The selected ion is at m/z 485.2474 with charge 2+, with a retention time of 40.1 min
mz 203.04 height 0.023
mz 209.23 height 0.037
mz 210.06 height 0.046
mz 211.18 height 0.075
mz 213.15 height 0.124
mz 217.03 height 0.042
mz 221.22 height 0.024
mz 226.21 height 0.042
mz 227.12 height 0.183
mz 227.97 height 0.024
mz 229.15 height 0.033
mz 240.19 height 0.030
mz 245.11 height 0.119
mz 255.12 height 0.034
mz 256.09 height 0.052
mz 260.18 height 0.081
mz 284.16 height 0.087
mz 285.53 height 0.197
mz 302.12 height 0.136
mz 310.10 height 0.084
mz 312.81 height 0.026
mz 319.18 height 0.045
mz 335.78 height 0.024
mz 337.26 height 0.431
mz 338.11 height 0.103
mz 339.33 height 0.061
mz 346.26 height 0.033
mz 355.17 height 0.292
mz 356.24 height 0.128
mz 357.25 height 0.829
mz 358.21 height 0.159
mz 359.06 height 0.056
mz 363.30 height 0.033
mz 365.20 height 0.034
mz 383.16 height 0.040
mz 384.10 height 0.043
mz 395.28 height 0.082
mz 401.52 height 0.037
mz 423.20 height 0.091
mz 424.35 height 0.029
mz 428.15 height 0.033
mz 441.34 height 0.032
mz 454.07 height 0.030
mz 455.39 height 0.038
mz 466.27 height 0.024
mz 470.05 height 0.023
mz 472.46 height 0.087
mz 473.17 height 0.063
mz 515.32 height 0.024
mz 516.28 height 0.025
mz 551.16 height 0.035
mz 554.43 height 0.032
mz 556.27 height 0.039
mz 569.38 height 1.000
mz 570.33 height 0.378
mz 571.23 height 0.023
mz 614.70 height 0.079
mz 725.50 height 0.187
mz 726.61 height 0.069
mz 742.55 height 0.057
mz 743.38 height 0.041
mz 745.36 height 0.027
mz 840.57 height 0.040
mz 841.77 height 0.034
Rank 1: EDGVPDPLK
Match probability: 99%
Competing matches: n/a
Formula: C42H68N10O16
Calculated mass: 968.4815 Da
Precursor error: -1.3 ppm
Matched intensity: 56%
Bond coverage: 7 of 8
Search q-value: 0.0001
Measured neutral mass: 968.480 Da
Peak identities: a2+ (217.03), b2-H2O+ (227.12), b2+ (245.11), y2+ (260.18), b3-H2O+ (284.16), y5++ (285.53), b3+ (302.12), y3+ (357.25), y3+ 13C (358.21), b4-H2O+ (383.16), y4+ (472.46), y5+ (569.38), y5+ 13C (570.33), y7+ (725.50), y7+ 13C (726.61), y8+ (840.57)

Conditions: Biological source: Arabidopsis thaliana. Experimental condition: genotype: DCS4 overexpression (Flag tag); treatment: immunoprecipitation bait DCS4 (Flag tag). Digest: trypsin. Mass spectrometer Orbitrap Fusion, fragmentation HCD. Fragment masses are of low resolution, good to about 0.5 m/z.